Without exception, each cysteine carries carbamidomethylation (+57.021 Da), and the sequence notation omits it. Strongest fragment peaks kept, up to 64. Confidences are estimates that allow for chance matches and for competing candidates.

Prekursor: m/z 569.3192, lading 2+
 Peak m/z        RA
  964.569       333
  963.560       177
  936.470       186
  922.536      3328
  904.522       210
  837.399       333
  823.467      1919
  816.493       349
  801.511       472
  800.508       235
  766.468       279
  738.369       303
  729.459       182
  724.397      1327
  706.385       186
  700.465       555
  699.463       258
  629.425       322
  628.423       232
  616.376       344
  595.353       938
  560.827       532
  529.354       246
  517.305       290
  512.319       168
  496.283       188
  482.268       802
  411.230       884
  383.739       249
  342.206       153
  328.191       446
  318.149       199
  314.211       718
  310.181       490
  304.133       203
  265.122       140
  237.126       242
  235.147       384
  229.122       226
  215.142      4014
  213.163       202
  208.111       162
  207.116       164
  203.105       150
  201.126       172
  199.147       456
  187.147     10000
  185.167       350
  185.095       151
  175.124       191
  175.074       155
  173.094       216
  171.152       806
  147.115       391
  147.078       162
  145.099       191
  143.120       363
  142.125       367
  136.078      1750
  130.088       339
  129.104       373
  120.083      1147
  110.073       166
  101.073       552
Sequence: SSFSLVLQEK
How sure: 0.90
Competing matches: -
Calculated monoisotopic mass: 1136.6077 Da
Matched intensity: 11%
Backbone bonds with an ion: 6 of 9
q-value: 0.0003
Measured neutral mass: 1136.624 Da
Order not fixed by the main ion series: L7-E9
Ions assigned: 120.083 = immonium F, 101.073 = immonium Q, 147.115 = y1+, 129.104 = y1-H2O+, 816.493 = y7+, 616.376 = y5+, 130.088 = y1-NH3+, 517.305 = y4+, 304.133 = b3-H2O+, 729.459 = y6+, 963.560 = y8+, 147.078 = a2+, 175.074 = b2+
Likely co-fragmented peptide: TIVVEIATYK, 2+, precursor 568.84. Ions: 215.142 = b2+, 310.181 = y2+, 314.211 = b3+, 411.230 = y3+, 482.268 = y4+, 595.353 = y5+, 724.397 = y6+, 823.467 = y7+, 922.536 = y8+

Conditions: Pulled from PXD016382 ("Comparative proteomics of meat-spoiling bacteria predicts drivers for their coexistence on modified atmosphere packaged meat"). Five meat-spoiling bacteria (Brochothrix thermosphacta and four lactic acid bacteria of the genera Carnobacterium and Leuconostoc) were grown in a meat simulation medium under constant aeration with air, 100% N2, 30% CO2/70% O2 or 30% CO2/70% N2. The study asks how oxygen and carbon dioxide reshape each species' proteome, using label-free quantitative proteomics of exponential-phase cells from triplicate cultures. The enzyme used for digestion was trypsin. Fragmentation by HCD; spectra measured on Q Exactive HF-X.